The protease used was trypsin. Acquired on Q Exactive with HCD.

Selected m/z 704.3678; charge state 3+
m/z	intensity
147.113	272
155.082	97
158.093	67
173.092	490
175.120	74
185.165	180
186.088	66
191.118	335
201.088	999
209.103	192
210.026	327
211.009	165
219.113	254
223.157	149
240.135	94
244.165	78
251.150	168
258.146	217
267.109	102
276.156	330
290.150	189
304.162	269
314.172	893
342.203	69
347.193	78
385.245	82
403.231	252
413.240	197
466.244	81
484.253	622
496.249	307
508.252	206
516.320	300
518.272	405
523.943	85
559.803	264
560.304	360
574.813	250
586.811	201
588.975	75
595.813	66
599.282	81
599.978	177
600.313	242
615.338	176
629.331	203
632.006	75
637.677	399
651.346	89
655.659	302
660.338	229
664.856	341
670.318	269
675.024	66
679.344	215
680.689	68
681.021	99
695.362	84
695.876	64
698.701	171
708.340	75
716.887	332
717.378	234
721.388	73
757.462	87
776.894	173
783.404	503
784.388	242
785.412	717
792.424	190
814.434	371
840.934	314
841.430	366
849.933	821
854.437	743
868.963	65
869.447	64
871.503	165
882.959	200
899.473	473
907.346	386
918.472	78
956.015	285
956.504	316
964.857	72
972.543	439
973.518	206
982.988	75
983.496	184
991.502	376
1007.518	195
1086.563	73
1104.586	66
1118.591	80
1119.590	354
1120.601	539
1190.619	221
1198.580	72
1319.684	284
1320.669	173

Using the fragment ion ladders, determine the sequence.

The 3+ precursor ion, m/z 704.3678, has neutral mass 2110.082 Da.

y series, reading in from the C-terminus, initial value water plus a proton (19.018):
y1 147.113: +128.095 = K
y2 276.156: +129.043 = E
y3 347.193: +71.037 = A
y4 484.253: +137.060 = H
y5 599.282: +115.029 = D
y6 670.318: +71.036 = A
y7 783.404: +113.086 = L/I
y8 854.437: +71.033 = A
y9 991.502: +137.065 = H
y10 1104.586: +113.084 = L/I
y12 1319.684: +215.098 = a gap that may be N + T, or Q + S (this step gives no order)
From the end of the y ladder to the whole peptide (MH+): 791.40 = a stretch that the mass alone does not identify

Reading the b ions from the N-terminus, with a proton (1.007) as the start:
b2 201.088: +200.081 = a gap that may be A + E (this step gives no order)
b3 314.172: +113.084 = L/I
b4 413.240: +99.068 = V
b6 679.344: +266.104 = a gap that may be E + H (this step gives no order)
b7 792.424: +113.080 = L/I
b9 1007.518: +215.094 = a gap that may be N + T, or Q + S (this step gives no order)
b10 1120.601: +113.083 = L/I

The steps fix <gap 200.081>LV<gap 266.104>L<gap 215.094>LHALADHAEK, where a mass stands for residues that they leave open. Each L may be isoleucine.

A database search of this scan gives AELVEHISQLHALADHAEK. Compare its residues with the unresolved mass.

200.081: AE, 200.080 by calculation
266.104: EH, 266.102 by calculation
215.094: SQ, 215.091 by calculation
Calculated mass 2110.081 Da; observed 2110.082 Da.

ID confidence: 0.99
Fragment annotation:
- y1, 147.113
- y2, 276.156
- y3, 347.193
- y4, 484.253
- y5, 599.282
- y6, 670.318
- y7, 783.404
- y8, 854.437
- y9, 991.502
- y9^2, 496.249
- y10, 1104.586
- y12, 1319.684
- y12^2, 660.338
- y13^2, 716.887
- y14^2, 785.412
- y15^2, 849.933
- y16^2, 899.473
- y16^3, 599.978
- y17^2, 956.015
- y17^3, 637.677
- y18^3, 680.689
- b2, 201.088
- b3, 314.172
- b4, 413.240
- b6, 679.344
- b7, 792.424
- b9, 1007.518
- b10, 1120.601
- b11^2, 629.331
- b12^2, 664.856
- b13^2, 721.388
- b15^2, 814.434
- b16^2, 882.959
- b17^2, 918.472
- b18^2, 982.988
- y2-H2O, 258.146
- y4-H2O, 466.244
- y10-H2O, 1086.563
- y12-H2O^2, 651.346
- y14-NH3^2, 776.894
- y15-H2O^2, 840.934
- y15-NH3^2, 841.430
- a2, 173.092
- a4, 385.245
- prec-NH3^3, 698.701
- internal HA, 209.103
- internal HI-CO, 223.157
- internal HI, 251.150
- internal EH, 267.109
- internal ELV, 342.203
- y16^3 13C, 600.313
- y18^3 13C, 681.021
Likely interfering peptide: AFAM[Oxidation]TNQILVER [z=2] - y1 175.120, b2 219.113, b3 290.150, y2 304.162, y3 403.231, y6 757.462, y7 871.503, y8 972.543, y9 1119.590, y10 1190.619